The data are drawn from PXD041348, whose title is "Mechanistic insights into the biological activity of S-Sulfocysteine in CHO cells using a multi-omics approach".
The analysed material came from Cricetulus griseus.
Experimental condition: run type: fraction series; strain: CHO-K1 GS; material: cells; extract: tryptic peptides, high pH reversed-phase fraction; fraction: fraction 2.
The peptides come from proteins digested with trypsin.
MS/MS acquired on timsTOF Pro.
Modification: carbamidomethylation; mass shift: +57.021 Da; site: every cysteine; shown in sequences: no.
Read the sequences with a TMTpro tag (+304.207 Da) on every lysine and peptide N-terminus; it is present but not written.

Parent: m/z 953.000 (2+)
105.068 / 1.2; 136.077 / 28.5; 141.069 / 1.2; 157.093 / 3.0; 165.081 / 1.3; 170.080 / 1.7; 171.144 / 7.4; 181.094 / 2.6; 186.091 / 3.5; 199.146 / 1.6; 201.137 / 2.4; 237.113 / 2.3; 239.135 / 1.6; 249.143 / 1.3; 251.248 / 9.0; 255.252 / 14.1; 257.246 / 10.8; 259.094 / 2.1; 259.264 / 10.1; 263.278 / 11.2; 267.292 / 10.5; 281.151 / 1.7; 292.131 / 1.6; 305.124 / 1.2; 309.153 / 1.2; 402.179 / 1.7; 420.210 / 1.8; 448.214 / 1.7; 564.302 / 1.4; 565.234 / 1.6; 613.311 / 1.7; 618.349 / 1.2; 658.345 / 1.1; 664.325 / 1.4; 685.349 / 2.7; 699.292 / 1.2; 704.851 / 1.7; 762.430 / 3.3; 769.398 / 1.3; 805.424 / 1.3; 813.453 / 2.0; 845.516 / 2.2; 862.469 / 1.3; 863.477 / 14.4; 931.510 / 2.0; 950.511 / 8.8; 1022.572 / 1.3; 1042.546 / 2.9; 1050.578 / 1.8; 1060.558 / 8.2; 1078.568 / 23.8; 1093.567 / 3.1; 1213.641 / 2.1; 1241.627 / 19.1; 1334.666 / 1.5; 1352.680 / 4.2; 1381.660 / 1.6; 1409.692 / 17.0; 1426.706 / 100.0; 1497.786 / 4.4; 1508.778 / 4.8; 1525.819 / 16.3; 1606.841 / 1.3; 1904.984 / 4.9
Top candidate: ITENTSQYQGVVVY (0.99)
Theoretical neutral mass: 1903.9852 Da; Explained intensity: 58%; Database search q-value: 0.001; Peptide ends: one end was not made by the enzyme; Order not fixed by the main ion series: I1-N4, Q9-G10, V13-Y14
Fragment assignments:
| m/z | ion |
|---|---|
| 136.077 | immonium Y |
| 281.151 | y2 |
| 292.131 | QY internal |
| 762.430 | b4 |
| 863.477 | b5 |
| 950.511 | b6 |
| 1050.578 | a7 |
| 1060.558 | b7-H2O |
| 1078.568 | b7 |
| 1213.641 | a8 |
| 1241.627 | b8 |
| 1409.692 | b10-NH3 |
| 1426.706 | b10 |
| 1606.841 | b12-H2O |
| 1904.984 | p |